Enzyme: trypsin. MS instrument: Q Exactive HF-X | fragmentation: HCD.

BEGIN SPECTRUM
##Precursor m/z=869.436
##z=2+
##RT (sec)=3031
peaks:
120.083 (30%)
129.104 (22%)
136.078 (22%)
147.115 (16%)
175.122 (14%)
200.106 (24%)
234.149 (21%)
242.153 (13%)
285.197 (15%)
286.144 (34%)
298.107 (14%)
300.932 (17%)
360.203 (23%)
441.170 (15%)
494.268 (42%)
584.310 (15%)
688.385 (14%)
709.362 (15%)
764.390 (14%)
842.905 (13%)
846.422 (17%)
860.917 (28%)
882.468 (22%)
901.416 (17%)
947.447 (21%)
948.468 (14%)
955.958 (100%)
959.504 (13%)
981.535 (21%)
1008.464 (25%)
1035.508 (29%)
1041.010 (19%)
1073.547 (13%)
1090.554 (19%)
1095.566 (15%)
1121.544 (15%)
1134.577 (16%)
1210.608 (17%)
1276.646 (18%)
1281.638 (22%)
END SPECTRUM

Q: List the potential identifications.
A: YGIQWMLHSQPYSK (0.99)

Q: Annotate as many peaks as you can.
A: 147.115 y1, 234.149 y2, 494.268 y4, 709.362 y6, 846.422 y7, 959.504 y8, 1090.554 y9, 129.104 y1-H2O, 860.917 parent-NH3 2+, 136.078 imm. Y

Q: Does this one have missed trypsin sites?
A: Missed sites: 0.

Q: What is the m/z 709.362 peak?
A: For m/z 709.362, the assignment is y6: the last 6 residues (SQPYSK), charge 1+.

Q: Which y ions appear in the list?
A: y1, y2, y4, y6, y7, y8 and y9.